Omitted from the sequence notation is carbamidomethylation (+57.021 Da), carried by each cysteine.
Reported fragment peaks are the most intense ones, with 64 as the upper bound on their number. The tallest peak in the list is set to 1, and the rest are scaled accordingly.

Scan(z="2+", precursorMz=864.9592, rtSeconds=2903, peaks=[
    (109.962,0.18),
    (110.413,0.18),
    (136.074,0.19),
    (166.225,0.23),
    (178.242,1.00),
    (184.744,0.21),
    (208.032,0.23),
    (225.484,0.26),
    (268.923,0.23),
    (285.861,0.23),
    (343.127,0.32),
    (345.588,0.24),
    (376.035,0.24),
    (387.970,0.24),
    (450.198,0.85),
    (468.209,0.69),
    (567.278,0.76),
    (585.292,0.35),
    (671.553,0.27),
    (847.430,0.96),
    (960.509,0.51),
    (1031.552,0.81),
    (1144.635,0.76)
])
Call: (pyro)-QATTTVIALGTEGNTIR - fairly confident, 90%
Mods: cyclisation to pyroglutamate on the N-terminus; Chemical formula: C73H125N21O27; Calculated monoisotopic mass: 1727.9054 Da; Explained intensity: 49%; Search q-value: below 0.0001; Order taken from the database: Q1-V6, G10-R17
Matched peaks:
y8 847.430
y10 1031.552
b6-H2O 567.278
y11 1144.635
b5-H2O 468.209
y9 960.509
b6 585.292

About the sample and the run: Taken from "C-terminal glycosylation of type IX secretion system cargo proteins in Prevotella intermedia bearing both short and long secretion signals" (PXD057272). Organism: Prevotella intermedia ATCC 25611 = DSM 20706. Experimental condition: strain: ATCC 25611; medium: brain-heart infusion and tryptic soy broth with hemin, vitamin K and cysteine; time: 24 h growth. Cleavage enzyme: trypsin. Note that the instrument was Orbitrap Fusion Lumos.